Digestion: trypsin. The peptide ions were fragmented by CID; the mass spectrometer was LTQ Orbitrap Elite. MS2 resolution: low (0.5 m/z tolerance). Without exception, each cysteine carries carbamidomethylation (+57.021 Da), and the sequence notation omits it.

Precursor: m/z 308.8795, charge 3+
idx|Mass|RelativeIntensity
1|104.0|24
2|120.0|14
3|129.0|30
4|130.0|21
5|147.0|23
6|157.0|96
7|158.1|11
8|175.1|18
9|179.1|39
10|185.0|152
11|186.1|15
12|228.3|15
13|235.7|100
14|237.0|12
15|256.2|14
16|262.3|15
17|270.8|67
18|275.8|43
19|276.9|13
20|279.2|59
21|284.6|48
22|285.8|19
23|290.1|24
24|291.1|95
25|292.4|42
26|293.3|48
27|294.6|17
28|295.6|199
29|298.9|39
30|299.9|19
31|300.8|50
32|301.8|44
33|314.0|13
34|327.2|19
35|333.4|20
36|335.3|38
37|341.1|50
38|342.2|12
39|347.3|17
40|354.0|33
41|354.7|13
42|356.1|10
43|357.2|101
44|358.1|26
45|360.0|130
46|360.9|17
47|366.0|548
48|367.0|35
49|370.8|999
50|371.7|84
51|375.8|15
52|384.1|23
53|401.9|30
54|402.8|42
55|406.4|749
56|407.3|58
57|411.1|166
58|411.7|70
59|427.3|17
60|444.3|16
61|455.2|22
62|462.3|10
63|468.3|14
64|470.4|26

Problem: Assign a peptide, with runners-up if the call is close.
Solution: LAAAKLPIK
Estimated confidence: very strong, 99%

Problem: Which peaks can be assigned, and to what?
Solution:
157.0 → a(2)
185.0 → b(2)
235.7 → y(4)^2
357.2 → y(3)
358.1 → y(3)+i
370.8 → y(7)^2
406.4 → y(8)^2
455.2 → b(5)
470.4 → y(4)